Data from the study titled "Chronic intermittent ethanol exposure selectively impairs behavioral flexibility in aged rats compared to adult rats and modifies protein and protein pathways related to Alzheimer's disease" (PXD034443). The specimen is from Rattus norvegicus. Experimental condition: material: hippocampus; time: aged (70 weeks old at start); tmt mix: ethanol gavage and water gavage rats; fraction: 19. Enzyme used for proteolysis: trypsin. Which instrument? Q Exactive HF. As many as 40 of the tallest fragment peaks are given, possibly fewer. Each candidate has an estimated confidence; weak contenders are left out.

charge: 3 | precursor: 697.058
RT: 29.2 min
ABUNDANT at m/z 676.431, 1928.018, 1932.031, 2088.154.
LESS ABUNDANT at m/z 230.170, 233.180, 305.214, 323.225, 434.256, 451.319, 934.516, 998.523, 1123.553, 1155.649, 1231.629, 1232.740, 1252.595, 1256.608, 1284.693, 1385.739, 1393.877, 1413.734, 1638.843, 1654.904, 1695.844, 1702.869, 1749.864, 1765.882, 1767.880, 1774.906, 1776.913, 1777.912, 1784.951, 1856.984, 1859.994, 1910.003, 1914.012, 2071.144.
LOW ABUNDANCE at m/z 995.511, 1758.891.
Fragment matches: y1+ (451.319), y3+ (676.431), y5+ (934.516), b1+ (434.256), b5+ (1155.649), b6+ (1284.693), b7+ (1413.734), b9+ (1638.843), a7+ (1385.739), intact tag (305.214)
Candidate: [TMTpro]-ESSK[TMTpro]DEEPQK[TMTpro]
Confidence: 99%
Could also be: none in contention
Modified residues: a TMTpro tag on the N-terminus, a TMTpro tag on K4 and a TMTpro tag on K10; Theoretical neutral mass: 2088.1520 Da; Share of listed intensity explained: 21%; Bond coverage: 5 of 9; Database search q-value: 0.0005; Source protein: Microtubule-associated protein 2 (Map2, P15146); Location: 365-374; Organism: Rattus norvegicus; Neutral mass: 2088.152 Da; Residues the ladder does not order: S2-D5, P8-Q9